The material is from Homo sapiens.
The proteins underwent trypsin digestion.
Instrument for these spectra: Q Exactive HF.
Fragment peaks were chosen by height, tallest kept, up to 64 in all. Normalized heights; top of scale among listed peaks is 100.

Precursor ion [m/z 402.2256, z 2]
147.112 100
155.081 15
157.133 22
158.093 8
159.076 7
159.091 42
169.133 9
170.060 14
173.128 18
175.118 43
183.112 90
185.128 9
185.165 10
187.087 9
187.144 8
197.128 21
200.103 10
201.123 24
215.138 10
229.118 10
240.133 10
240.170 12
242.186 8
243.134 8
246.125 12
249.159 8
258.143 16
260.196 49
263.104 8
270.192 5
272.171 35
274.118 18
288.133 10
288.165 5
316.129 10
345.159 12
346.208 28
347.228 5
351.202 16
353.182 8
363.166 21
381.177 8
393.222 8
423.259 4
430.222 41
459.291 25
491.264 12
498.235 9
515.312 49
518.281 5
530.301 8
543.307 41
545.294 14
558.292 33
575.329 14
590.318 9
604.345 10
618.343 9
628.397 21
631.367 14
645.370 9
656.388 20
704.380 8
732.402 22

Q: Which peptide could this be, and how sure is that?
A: {"AGALC(cam)AIK": "98%"}

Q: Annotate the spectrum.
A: 147.11 is y1; 200.10 is b3; 242.19 is y2-H2O; 260.20 is y2; 393.22 is p-H2O++; 491.26 is y4; 604.35 is y5; 732.40 is y7

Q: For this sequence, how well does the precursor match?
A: Error in ppm: -0.6 (calculated m/z 402.2258).